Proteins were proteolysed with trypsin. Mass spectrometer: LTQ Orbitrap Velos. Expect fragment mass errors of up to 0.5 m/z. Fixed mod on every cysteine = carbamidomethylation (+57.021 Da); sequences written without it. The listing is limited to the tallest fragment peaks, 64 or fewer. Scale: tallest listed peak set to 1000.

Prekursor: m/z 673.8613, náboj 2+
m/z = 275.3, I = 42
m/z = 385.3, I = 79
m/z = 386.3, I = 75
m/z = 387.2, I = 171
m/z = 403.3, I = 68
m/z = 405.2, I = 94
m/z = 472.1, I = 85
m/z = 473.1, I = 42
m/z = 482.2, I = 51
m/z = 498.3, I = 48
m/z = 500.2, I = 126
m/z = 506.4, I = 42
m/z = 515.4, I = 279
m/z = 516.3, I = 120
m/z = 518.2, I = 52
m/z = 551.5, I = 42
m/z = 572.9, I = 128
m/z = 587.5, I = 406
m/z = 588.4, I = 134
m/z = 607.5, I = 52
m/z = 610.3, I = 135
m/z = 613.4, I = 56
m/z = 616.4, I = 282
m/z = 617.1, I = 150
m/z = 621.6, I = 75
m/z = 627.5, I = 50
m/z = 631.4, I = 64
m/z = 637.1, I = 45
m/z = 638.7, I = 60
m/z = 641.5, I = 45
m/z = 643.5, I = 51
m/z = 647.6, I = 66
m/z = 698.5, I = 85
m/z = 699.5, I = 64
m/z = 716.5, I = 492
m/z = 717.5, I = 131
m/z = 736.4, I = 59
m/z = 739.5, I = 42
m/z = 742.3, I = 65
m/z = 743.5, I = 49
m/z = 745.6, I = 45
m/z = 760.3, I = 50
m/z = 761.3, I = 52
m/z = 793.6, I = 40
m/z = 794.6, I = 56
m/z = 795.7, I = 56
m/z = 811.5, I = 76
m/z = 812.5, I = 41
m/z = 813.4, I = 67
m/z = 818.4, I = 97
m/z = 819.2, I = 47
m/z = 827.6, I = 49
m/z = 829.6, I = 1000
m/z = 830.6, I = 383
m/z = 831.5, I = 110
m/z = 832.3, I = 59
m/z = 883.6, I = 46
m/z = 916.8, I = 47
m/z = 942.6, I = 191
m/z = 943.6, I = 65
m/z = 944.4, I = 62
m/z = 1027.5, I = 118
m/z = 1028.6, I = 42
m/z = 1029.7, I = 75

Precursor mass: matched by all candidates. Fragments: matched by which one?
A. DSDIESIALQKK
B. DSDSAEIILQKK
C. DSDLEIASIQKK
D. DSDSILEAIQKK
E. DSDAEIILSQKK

DSDSILEAIQKK (D). Matched ions (b and y): 13 for A, 13 for B, 10 for C, 18 for D and 11 for E.

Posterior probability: 99%
Annotated peaks: 275.3 -> y2, 385.3 -> y3-H2O, 387.2 -> b4-H2O, 403.3 -> y3, 405.2 -> b4, 472.1 -> y8^2, 500.2 -> b5-H2O, 515.4 -> y9^2, 518.2 -> b5, 572.9 -> y10^2, 587.5 -> y5, 588.4 -> y5+i, 613.4 -> b6-H2O, 616.4 -> y11^2, 631.4 -> b6, 698.5 -> y6-H2O, 716.5 -> y6, 717.5 -> y6+i, 742.3 -> b7-H2O, 811.5 -> y7-H2O, 813.4 -> b8-H2O, 829.6 -> y7, 830.6 -> y7+i, 831.5 -> b8, 832.3 -> b8+i, 942.6 -> y8, 943.6 -> y8+i, 1029.7 -> y9